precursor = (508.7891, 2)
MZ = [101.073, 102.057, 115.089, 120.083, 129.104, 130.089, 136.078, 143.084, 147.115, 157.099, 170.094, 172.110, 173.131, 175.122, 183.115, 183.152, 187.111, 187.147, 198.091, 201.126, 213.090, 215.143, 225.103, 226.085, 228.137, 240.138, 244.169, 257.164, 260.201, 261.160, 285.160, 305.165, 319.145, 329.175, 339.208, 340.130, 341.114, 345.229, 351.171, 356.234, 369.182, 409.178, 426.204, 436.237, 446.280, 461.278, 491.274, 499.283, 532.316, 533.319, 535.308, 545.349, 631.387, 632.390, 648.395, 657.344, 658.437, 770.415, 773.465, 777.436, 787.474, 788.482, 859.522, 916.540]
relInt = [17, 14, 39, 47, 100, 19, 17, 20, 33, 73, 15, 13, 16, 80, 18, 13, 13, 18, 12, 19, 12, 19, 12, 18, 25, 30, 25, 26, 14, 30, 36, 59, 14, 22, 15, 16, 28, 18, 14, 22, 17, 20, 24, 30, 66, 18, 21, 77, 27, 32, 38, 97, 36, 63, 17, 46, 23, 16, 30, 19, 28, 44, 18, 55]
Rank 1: QNDIVTGLR as its M+1 isotope (confidence 90%)
Formula: C42H74N14O15
Share of listed intensity explained: 25%
Neutral mass: 1015.564 Da (M+1 peak)
Fragment annotation: 101.073 (a1) | 175.122 (y1) | 225.103 (b2-H2O) | 226.085 (b2-NH3) | 340.130 (b3-H2O) | 341.114 (b3-NH3) | 345.229 (y3) | 446.280 (y4) | 499.283 (parent-H2O++) | 545.349 (y5) | 658.437 (y6) | 773.465 (y7)
Probably co-isolated: [-17.0265]-QKEIVFNR/2 at m/z 508.78, with 240.138 (b2) | 369.182 (b3) | 436.237 (y3) | 535.308 (y4) | 648.395 (y5) | 777.436 (y6)

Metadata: Sample conditions: material: bacterial cells; medium: meat simulation medium; time: exponential growth phase. Digestion: trypsin. The measurements used Q Exactive HF-X as the mass spectrometer and HCD for fragmentation.